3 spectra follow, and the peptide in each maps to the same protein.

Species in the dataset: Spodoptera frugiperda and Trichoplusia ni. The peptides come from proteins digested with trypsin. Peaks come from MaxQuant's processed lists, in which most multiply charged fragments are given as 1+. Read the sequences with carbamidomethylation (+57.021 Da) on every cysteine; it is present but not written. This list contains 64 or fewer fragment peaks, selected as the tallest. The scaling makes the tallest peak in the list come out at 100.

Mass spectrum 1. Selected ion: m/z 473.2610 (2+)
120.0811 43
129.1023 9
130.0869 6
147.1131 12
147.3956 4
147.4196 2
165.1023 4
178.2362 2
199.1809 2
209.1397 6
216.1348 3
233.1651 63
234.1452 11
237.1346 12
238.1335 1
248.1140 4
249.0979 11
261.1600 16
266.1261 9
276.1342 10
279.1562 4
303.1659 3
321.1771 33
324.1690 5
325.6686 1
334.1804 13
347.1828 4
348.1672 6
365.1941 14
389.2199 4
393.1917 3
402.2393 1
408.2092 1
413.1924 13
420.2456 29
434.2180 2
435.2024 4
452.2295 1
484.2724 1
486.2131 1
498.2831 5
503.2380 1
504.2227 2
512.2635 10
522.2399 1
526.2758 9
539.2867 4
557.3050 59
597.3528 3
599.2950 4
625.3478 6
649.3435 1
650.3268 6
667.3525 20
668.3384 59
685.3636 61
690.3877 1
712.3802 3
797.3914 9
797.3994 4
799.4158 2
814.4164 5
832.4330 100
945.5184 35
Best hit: LFQHVSSK (99%)
Ion assignments:
120.0811 43 imm. F
129.1023 9 y1-H2O
130.0869 6 y1-NH3
147.1131 12 y1
147.3956 4 unassigned
147.4196 2 unassigned
165.1023 4 unassigned
178.2362 2 unassigned
199.1809 2 unassigned
209.1397 6 internal HV-CO
216.1348 3 y2-H2O
233.1651 63 a2
234.1452 11 y2
237.1346 12 internal HV
238.1335 1 unassigned
248.1140 4 unassigned
249.0979 11 unassigned
261.1600 16 b2
266.1261 9 internal QH
276.1342 10 internal FQ
279.1562 4 y5²⁺
303.1659 3 y3-H2O
321.1771 33 y3
324.1690 5 internal HVS
325.6686 1 unassigned
334.1804 13 y6-H2O²⁺
347.1828 4 unassigned
348.1672 6 unassigned
365.1941 14 internal QHV
389.2199 4 b3
393.1917 3 unassigned
402.2393 1 y4-H2O
408.2092 1 y7-NH3²⁺
413.1924 13 internal FQH
420.2456 29 y4
434.2180 2 unassigned
435.2024 4 unassigned
452.2295 1 internal QHVS
484.2724 1 unassigned
486.2131 1 unassigned
498.2831 5 a4
503.2380 1 unassigned
504.2227 2 unassigned
512.2635 10 internal FQHV
522.2399 1 unassigned
526.2758 9 b4
539.2867 4 unassigned
557.3050 59 y5
597.3528 3 a5
599.2950 4 unassigned
625.3478 6 b5
649.3435 1 unassigned
650.3268 6 unassigned
667.3525 20 y6-H2O
668.3384 59 y6-NH3
685.3636 61 y6
690.3877 1 unassigned
712.3802 3 b6
797.3914 9 unassigned
797.3994 4 unassigned
799.4158 2 b7
814.4164 5 y7-H2O
832.4330 100 y7
945.5184 35 precursor

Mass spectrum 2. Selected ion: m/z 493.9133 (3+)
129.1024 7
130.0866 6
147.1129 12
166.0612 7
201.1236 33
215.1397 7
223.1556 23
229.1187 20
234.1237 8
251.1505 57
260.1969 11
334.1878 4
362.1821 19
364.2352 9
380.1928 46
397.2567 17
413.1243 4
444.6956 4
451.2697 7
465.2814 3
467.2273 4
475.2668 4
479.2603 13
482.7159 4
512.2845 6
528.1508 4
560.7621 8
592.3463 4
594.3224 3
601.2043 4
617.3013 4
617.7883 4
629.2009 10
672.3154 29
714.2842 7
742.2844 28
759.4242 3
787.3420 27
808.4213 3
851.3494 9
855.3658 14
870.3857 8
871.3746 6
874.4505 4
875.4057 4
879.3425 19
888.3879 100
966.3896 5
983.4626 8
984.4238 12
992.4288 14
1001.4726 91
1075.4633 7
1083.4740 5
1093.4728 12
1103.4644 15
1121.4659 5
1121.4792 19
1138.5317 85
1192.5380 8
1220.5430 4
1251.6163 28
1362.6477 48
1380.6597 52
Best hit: VELHITDCDHIK (99%)
Ion assignments:
129.1024 7 y1-H2O
130.0866 6 y1-NH3
147.1129 12 y1
166.0612 7 unassigned
201.1236 33 a2
215.1397 7 internal IT
223.1556 23 internal LH-CO
229.1187 20 b2
234.1237 8 unassigned
251.1505 57 internal LH
260.1969 11 y2
334.1878 4 unassigned
362.1821 19 internal ELH-H2O
364.2352 9 internal LHI
380.1928 46 internal ELH
397.2567 17 y3
413.1243 4 internal CDH
444.6956 4 y7²⁺
451.2697 7 a4
465.2814 3 internal LHIT
467.2273 4 internal HITD
475.2668 4 unassigned
479.2603 13 b4
482.7159 4 unassigned
512.2845 6 y4
528.1508 4 internal DCDH
560.7621 8 y9-H2O²⁺
592.3463 4 b5
594.3224 3 unassigned
601.2043 4 unassigned
617.3013 4 y10-H2O²⁺
617.7883 4 unassigned
629.2009 10 unassigned
672.3154 29 y5
714.2842 7 unassigned
742.2844 28 unassigned
759.4242 3 unassigned
787.3420 27 y6
808.4213 3 b7
851.3494 9 unassigned
855.3658 14 unassigned
870.3857 8 y7-H2O
871.3746 6 unassigned
874.4505 4 unassigned
875.4057 4 unassigned
879.3425 19 unassigned
888.3879 100 y7
966.3896 5 unassigned
983.4626 8 y8-H2O
984.4238 12 unassigned
992.4288 14 unassigned
1001.4726 91 y8
1075.4633 7 unassigned
1083.4740 5 b9
1093.4728 12 unassigned
1103.4644 15 unassigned
1121.4659 5 unassigned
1121.4792 19 unassigned
1138.5317 85 y9
1192.5380 8 a10
1220.5430 4 b10
1251.6163 28 y10
1362.6477 48 y11-H2O
1380.6597 52 y11

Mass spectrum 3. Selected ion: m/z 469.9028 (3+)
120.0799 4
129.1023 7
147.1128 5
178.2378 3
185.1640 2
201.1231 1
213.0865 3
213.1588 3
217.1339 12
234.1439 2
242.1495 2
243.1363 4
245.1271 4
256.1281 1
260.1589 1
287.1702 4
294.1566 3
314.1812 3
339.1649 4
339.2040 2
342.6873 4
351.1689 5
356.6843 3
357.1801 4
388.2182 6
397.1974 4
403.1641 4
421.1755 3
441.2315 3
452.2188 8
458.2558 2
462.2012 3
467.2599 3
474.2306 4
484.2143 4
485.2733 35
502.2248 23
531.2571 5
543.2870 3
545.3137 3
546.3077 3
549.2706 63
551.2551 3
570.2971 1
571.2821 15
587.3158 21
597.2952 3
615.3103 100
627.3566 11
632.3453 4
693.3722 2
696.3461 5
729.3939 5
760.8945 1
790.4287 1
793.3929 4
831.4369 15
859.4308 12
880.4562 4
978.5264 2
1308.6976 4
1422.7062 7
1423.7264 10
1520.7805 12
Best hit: DRETLPFPTGM[Oxidation]K (99%)
Ion assignments:
120.0799 4 imm. F
129.1023 7 y1-H2O
147.1128 5 y1
178.2378 3 unassigned
185.1640 2 unassigned
201.1231 1 unassigned
213.0865 3 unassigned
213.1588 3 unassigned
217.1339 12 internal PF-CO
234.1439 2 unassigned
242.1495 2 unassigned
243.1363 4 unassigned
245.1271 4 internal PF
256.1281 1 internal PTG
260.1589 1 unassigned
287.1702 4 y3-CH4SO
294.1566 3 unassigned
314.1812 3 unassigned
339.1649 4 unassigned
339.2040 2 unassigned
342.6873 4 unassigned
351.1689 5 y3
356.6843 3 b6²⁺
357.1801 4 unassigned
388.2182 6 y4-CH4SO
397.1974 4 y7²⁺
403.1641 4 internal PTGM[Oxidation]
421.1755 3 unassigned
441.2315 3 internal ETLP
452.2188 8 y4
458.2558 2 unassigned
462.2012 3 unassigned
467.2599 3 unassigned
474.2306 4 a4
484.2143 4 b4-H2O
485.2733 35 y5-CH4SO
502.2248 23 b4
531.2571 5 y5-H2O
543.2870 3 unassigned
545.3137 3 unassigned
546.3077 3 unassigned
549.2706 63 y5
551.2551 3 unassigned
570.2971 1 unassigned
571.2821 15 unassigned
587.3158 21 a5
597.2952 3 b5-H2O
615.3103 100 b5
627.3566 11 unassigned
632.3453 4 unassigned
693.3722 2 unassigned
696.3461 5 y6
729.3939 5 y7-CH4SO
760.8945 1 unassigned
790.4287 1 unassigned
793.3929 4 y7
831.4369 15 a7
859.4308 12 b7
880.4562 4 unassigned
978.5264 2 unassigned
1308.6976 4 unassigned
1422.7062 7 unassigned
1423.7264 10 unassigned
1520.7805 12 unassigned

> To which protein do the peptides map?
Uncharacterized protein LOC113494674 (LOC113494674, A0A7E5VKN5, Trichoplusia ni).

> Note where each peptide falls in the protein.
VELHITDCDHIK (81-92), DRETLPFPTGMK (244-255), LFQHVSSK (407-414).

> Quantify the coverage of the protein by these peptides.
Sequence coverage is 6% (32 of 518 residues).